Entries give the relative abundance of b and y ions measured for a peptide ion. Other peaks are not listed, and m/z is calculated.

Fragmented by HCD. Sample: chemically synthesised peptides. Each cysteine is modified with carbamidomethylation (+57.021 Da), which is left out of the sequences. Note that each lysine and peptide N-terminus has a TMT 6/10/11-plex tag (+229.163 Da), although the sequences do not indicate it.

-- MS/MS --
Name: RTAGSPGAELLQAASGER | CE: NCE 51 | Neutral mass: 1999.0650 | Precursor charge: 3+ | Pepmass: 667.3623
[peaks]
175.119 1000 = y1; 193.639 70 = b1²⁺; 244.163 20 = b2²⁺; 279.682 20 = b3²⁺; 304.162 60 = y2
308.192 90 = b4²⁺; 351.708 210 = b5²⁺; 361.183 130 = y3; 386.271 180 = b1; 400.235 190 = b6²⁺
428.746 850 = b7²⁺; 448.215 270 = y4; 464.264 380 = b8²⁺; 487.319 60 = b2; 519.252 310 = y5
528.785 580 = b9²⁺; 558.356 60 = b3; 585.327 60 = b10²⁺; 590.289 430 = y6; 615.378 130 = b4
702.410 190 = b5; 718.348 270 = y7; 799.462 70 = b6; 831.432 200 = y8; 856.484 400 = b7
927.521 160 = b8; 944.516 60 = y9; 1056.564 300 = b9

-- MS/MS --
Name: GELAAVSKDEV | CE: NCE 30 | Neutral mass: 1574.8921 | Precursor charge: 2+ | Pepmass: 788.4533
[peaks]
287.192 60 = b1; 416.234 260 = b2; 529.318 200 = b3; 600.355 250 = b4; 607.879 160 = b8²⁺
665.393 1000 = b9²⁺; 671.393 230 = b5; 719.414 70 = y4; 729.914 450 = b10²⁺; 770.461 250 = b6
806.446 260 = y5; 857.493 50 = b7; 905.514 110 = y6; 976.551 140 = y7; 1047.588 120 = y8
1160.672 100 = y9; 1289.715 20 = y10

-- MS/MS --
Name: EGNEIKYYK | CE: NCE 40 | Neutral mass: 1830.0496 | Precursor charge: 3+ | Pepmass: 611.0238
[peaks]
359.213 247 = b1; 376.276 1000 = y1; 416.234 79 = b2; 539.339 337 = y2; 565.335 191 = b6²⁺
586.876 124 = y5²⁺; 646.866 112 = b7²⁺; 651.397 56 = y6²⁺; 659.320 461 = b4; 702.402 371 = y3
708.419 34 = y7²⁺; 728.398 135 = b8²⁺; 736.929 236 = y8²⁺; 772.404 214 = b5; 1059.660 67 = y4
1129.662 22 = b6; 1172.744 22 = y5

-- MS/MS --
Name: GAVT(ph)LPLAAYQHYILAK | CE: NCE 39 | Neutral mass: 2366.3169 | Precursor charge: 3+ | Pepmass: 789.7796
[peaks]
287.192 80 = b1; 358.229 240 = b2; 376.276 930 = y1; 447.313 860 = y2; 457.297 210 = b3
487.305 180 = y6²⁺; 560.397 1000 = y3; 638.311 50 = b4; 668.385 50 = y9²⁺; 673.481 920 = y4
703.903 50 = y10²⁺; 751.395 290 = b5; 808.972 70 = y12²⁺; 836.544 710 = y5; 865.514 60 = y13²⁺
973.603 260 = y6; 1103.606 80 = b9; 1264.725 50 = y8; 1266.670 50 = b10

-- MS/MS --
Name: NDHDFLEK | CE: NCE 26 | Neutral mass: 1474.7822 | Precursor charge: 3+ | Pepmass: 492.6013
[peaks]
298.653 120 = b3²⁺; 309.705 20 = y3²⁺; 356.167 1000 = b4²⁺; 376.276 210 = y1; 383.239 10 = y4²⁺
429.701 710 = b5²⁺; 459.240 60 = b2; 486.243 200 = b6²⁺; 505.318 610 = y2; 509.282 10 = y6²⁺
550.764 80 = b7²⁺; 596.299 70 = b3; 618.402 350 = y3; 711.326 80 = b4; 765.471 190 = y4
858.394 30 = b5; 880.498 70 = y5

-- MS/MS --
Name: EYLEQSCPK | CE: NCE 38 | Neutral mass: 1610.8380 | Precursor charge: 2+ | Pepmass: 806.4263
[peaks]
359.213 680 = b1; 376.276 190 = y1; 473.328 1000 = y2; 522.276 590 = b2; 633.359 200 = y3
635.360 350 = b3; 720.391 250 = y4; 764.403 410 = b4; 848.450 130 = y5; 892.461 200 = b5
977.492 140 = y6; 979.493 130 = b6; 1090.576 80 = y7; 1139.524 60 = b7; 1253.640 40 = y8

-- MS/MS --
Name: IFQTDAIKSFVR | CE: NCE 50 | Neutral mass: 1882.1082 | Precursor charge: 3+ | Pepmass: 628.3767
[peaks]
175.119 1000 = y1; 274.187 110 = y2; 343.254 900 = b1; 421.256 100 = y3; 433.276 10 = y5²⁺
490.323 480 = b2; 508.288 150 = y4; 525.337 80 = y7²⁺; 618.381 240 = b3; 688.421 20 = b8²⁺
719.429 50 = b4; 834.456 450 = b5; 865.546 40 = y5; 905.493 140 = b6; 978.630 20 = y6
1018.577 40 = b7; 1049.667 70 = y7; 1164.694 30 = y8; 1265.741 30 = y9

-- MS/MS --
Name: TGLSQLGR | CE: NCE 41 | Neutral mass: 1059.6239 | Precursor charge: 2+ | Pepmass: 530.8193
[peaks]
175.119 1000 = y1; 232.140 150 = y2; 331.218 200 = b1; 345.224 100 = y3; 388.239 370 = b2
501.323 780 = b3; 560.315 200 = y5; 588.355 660 = b4; 673.399 110 = y6; 716.414 1000 = b5
730.421 460 = y7; 829.498 160 = b6

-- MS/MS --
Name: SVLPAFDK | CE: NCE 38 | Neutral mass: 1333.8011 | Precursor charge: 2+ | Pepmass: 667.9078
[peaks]
317.202 660 = b1; 376.276 920 = y1; 403.734 50 = y5²⁺; 416.271 1000 = b2; 491.303 120 = y2
529.355 630 = b3; 626.407 20 = b4; 638.371 100 = y3; 697.445 50 = b5; 709.408 60 = y4
806.461 510 = y5; 844.513 20 = b6; 919.545 90 = y6; 959.540 70 = b7; 1018.613 30 = y7

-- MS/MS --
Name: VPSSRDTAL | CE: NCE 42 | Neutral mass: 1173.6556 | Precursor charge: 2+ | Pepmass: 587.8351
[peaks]
132.102 90 = y1; 203.139 90 = y2; 329.239 1000 = b1; 378.732 90 = b5²⁺; 426.291 30 = b2
436.245 210 = b6²⁺; 486.769 60 = b7²⁺; 513.323 160 = b3; 522.288 60 = b8²⁺; 575.315 30 = y5
600.355 110 = b4; 662.347 40 = y6; 749.379 50 = y7; 846.432 780 = y8

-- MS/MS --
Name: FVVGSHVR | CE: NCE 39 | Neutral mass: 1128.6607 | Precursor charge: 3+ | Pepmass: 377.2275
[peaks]
175.119 230 = y1; 206.127 140 = y3²⁺; 249.643 30 = y4²⁺; 274.187 210 = y2; 278.154 20 = y5²⁺
377.239 1000 = b1; 411.246 100 = y3; 476.307 520 = b2; 498.278 80 = y4; 555.300 300 = y5
575.375 40 = b3; 632.397 50 = b4; 654.368 40 = y6

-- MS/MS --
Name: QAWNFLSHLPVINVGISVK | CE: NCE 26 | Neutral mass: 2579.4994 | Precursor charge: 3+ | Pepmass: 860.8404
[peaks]
120.081 34 = imm. F; 358.229 34 = b1; 376.276 241 = y1; 429.266 17 = b2; 475.344 69 = y2
562.376 259 = y3; 607.319 741 = b8²⁺; 615.345 34 = b3; 627.903 155 = y10²⁺; 663.861 811 = b9²⁺
675.460 86 = y4; 684.445 69 = y11²⁺; 712.388 69 = b10²⁺; 729.388 69 = b4; 732.482 500 = y5
752.974 34 = y12²⁺; 761.922 241 = b11²⁺; 796.490 34 = y13²⁺; 818.464 138 = b12²⁺; 831.550 138 = y6
875.486 224 = b13²⁺; 876.457 138 = b5; 925.020 172 = b14²⁺; 945.593 293 = y7; 953.530 86 = b15²⁺
989.541 172 = b6; 1010.073 52 = b16²⁺; 1053.589 17 = b17²⁺; 1058.677 138 = y8; 1076.573 414 = b7
1157.745 34 = y9; 1213.632 190 = b8; 1254.798 1000 = y10; 1326.716 190 = b9; 1367.882 52 = y11

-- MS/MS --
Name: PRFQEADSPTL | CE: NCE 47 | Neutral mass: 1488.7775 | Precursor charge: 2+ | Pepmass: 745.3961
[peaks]
132.102 150 = y1; 233.150 500 = y2; 330.202 170 = y3; 444.250 560 = b5²⁺; 479.769 200 = b6²⁺
483.324 190 = b2; 537.282 1000 = b7²⁺; 580.799 60 = b8²⁺; 630.393 260 = b3; 758.451 80 = b4
887.494 290 = b5; 958.531 120 = b6; 1073.558 720 = b7; 1160.590 40 = b8

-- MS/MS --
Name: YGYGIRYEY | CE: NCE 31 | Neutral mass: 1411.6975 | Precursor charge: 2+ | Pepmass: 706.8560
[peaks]
182.081 160 = y1; 311.124 80 = y2; 393.234 350 = b1; 450.255 230 = b2; 470.266 690 = b6²⁺
613.318 220 = b3; 616.319 870 = b8²⁺; 670.340 1000 = b4; 783.424 490 = b5; 963.457 120 = y7
1020.479 790 = y8